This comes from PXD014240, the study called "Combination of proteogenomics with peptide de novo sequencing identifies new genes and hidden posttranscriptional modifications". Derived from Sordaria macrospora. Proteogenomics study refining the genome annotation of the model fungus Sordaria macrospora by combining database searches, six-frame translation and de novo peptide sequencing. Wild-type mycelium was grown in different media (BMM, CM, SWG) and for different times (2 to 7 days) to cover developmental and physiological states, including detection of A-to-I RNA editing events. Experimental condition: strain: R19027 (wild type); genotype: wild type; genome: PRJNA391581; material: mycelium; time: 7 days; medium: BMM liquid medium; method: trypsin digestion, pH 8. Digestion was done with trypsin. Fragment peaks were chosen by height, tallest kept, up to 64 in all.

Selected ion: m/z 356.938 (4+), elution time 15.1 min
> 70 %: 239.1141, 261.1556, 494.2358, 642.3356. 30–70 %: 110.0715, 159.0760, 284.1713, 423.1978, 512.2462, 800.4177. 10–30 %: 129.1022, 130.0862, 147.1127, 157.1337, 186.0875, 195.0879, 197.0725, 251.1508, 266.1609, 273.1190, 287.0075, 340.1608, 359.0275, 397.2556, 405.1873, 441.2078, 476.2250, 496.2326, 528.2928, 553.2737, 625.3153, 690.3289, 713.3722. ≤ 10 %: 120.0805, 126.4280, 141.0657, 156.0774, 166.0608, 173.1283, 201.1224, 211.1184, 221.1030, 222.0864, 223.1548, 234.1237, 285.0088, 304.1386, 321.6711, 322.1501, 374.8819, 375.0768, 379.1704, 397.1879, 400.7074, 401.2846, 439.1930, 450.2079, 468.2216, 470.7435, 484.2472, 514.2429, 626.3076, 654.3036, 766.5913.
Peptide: THTTAISANMLHK
How sure: very high
Could also be: -
Intensity explained: 66%; Bond coverage: 11 of 12; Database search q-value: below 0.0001; Protein's organism: Sordaria macrospora; Neutral mass: 1423.723 Da; Residues whose order the peaks leave open: T1-H2
Fragment ions: 147.11 [y1 +K]; 284.17 [y2 +H]; 397.26 [y3 +L]; 528.29 [y4 +M]; 642.34 [y5 +N]; 321.67 [y5²⁺]; 713.37 [y6 +A]; 400.71 [y7²⁺ +S]; 239.11 [b2 +TH]; 340.16 [b3 +T]; 441.21 [b4 +T]; 512.25 [b5 +A]; 129.10 [y1-H2O]; 130.09 [y1-NH3]; 266.16 [y2-H2O]; 625.32 [y5-NH3]; 221.10 [b2-H2O]; 322.15 [b3-H2O]; 423.20 [b4-H2O]; 494.24 [b5-H2O]; 211.12 [a2]; 484.25 [a5]; 141.07 [internal SA-H2O]; 159.08 [internal SA]; 173.13 [internal IS-CO]; 186.09 [internal AN]; 201.12 [internal IS]; 223.15 [internal LH-CO]; 251.15 [internal LH]; 273.12 [internal SAN]; 496.23 [internal NMLH]; 110.07 [H immonium]